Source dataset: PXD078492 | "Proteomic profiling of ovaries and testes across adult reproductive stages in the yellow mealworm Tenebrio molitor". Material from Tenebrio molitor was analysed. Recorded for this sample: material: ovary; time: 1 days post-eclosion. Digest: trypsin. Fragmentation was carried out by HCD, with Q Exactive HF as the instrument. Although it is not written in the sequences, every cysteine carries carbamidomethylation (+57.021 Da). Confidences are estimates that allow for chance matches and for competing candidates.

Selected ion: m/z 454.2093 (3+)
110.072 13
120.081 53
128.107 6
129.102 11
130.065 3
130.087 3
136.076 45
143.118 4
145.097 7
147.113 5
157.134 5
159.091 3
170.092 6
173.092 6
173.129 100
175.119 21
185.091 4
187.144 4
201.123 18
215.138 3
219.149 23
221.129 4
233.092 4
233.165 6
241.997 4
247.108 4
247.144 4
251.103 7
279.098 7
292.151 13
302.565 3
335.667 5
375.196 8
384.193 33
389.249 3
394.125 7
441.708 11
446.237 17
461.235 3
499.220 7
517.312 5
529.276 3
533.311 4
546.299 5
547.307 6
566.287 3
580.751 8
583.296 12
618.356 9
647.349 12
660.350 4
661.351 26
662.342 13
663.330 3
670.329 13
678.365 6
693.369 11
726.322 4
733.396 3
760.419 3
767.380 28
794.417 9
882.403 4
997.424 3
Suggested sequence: SIYDDPSHAAER 99%
Mods: none
Molecular formula: C57H85N17O22
Calculated mass: 1359.6055 Da
Explained intensity: 56%
Precursor neutral mass: 1359.606 Da
Fragment annotation: 110.072: imm(H), 136.076: imm(Y), 173.129: a2, 175.119: y1, 185.091: int PS, 201.123: b2, 251.103: int YD-CO, 279.098: int YD, 292.151: y5++, 335.667: y6++, 375.196: y3, 384.193: y7++, 394.125: int YDD, 441.708: y8++, 446.237: y4, 499.220: y9++, 580.751: y10++, 583.296: y5, 670.329: y6, 767.380: y7, 882.403: y8, 997.424: y9